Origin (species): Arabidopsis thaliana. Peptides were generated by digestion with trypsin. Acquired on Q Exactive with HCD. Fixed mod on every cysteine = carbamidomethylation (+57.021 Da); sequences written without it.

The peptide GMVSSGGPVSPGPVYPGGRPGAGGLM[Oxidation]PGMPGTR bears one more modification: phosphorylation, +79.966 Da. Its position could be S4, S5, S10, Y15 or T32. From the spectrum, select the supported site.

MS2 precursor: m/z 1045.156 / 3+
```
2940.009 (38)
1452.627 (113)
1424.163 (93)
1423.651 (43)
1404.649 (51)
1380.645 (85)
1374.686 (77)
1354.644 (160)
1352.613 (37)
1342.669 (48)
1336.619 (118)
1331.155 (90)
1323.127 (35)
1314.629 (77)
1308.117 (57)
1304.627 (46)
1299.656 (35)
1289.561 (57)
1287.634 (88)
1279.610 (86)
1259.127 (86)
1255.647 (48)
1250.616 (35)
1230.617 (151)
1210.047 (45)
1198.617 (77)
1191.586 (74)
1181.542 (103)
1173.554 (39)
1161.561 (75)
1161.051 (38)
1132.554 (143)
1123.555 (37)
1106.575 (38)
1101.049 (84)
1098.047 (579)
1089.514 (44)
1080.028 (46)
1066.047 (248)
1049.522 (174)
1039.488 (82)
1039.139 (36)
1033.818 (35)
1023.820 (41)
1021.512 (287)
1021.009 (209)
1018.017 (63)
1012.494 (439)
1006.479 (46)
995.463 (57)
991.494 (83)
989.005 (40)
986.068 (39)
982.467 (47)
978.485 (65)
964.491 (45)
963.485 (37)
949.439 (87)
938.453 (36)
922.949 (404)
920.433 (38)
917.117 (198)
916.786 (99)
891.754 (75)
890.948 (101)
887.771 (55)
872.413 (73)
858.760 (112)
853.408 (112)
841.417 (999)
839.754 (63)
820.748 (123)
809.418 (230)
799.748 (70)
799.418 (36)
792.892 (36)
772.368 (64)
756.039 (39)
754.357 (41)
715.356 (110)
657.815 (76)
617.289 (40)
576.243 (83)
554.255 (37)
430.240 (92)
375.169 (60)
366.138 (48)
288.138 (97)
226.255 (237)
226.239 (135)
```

S10 is the modified position, so the peptide reads GMVSSGGPVS[Phospho]PGPVYPGGRPGAGGLM[Oxidation]PGMPGTR. For y24++ at 1181.542, y26++ at 1279.610 and y28++ at 1336.619, S10 gives a match and placement on S5 gives none. Placement on S10 fits y19++ at 922.949, y21++ at 1021.009 and y23++ at 1098.047; placement on Y15 does not. y24++ at 1181.542, y26++ at 1279.610 and y28++ at 1336.619 will fit S10 but will not fit S4.

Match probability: 98%
Explained peaks:
288.138	b3+
375.169	b4+
430.240	y4+
576.243	b7+
657.815	y14++
715.356	y7+
754.357	b9-H2O+
772.368	b9+
792.892	y17++
809.418	y18-CH4SO++
841.417	y18++
890.948	y19-CH4SO++
922.949	y19++
938.453	b11-H3PO4+
949.439	y30+++
963.485	y20-H2O++
982.467	y31+++
989.005	y21-CH4SO++
995.463	b12-H3PO4+
1012.494	parent-H3PO4+++
1021.009	y21++
1021.512	y21++ 13C
1023.820	parent-CH4SO+++
1039.139	parent-H2O+++
1039.488	parent-NH3+++
1049.522	y22++
1066.047	y23-CH4SO++
1089.514	y11+
1098.047	y23++
1132.554	y24-H3PO4++
1161.051	b26-H3PO4++
1161.561	b26-H3PO4++ 13C
1181.542	y24++
1191.586	b14-H3PO4+
1210.047	b26++
1230.617	y26-H3PO4++
1259.127	y27-H3PO4++
1279.610	y26++
1287.634	y28-H3PO4++
1289.561	b14+
1304.627	y28-CH4SO++
1308.117	y27++
1314.629	y14+
1331.155	y29-H3PO4++
1336.619	y28++
1352.613	b29++
1354.644	b15-H3PO4+
1374.686	y30-H3PO4++
1380.645	b31-H3PO4++
1423.651	y30++
1424.163	y30++ 13C
1452.627	b15+